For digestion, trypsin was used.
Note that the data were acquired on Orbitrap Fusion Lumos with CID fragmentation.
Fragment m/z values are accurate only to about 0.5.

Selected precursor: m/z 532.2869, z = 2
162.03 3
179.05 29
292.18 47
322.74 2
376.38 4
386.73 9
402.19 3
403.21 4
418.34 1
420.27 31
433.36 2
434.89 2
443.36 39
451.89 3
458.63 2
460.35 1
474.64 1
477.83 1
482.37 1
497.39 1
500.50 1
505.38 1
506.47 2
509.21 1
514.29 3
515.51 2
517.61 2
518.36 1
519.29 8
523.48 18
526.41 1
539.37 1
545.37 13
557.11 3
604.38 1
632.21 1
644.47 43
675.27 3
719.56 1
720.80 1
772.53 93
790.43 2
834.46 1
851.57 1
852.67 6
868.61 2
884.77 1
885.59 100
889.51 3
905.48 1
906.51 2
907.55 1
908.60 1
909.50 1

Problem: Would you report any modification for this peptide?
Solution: Yes - a TMT 6/10/11-plex tag on the N-terminus and carbamidomethylation on C7.

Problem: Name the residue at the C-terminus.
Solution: C, that is, cysteine.

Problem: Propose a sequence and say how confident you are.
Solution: (+229.16)-DSIVQLC(+57.02) (prob. 99%)

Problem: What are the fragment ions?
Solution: 162.03 -> y1-NH3; 179.05 -> y1; 292.18 -> y2; 402.19 -> y3-H2O; 403.21 -> y3-NH3; 420.27 -> y3; 519.29 -> y4; 523.48 -> p-H2O 2+; 545.37 -> b3; 644.47 -> b4; 772.53 -> b5; 885.59 -> b6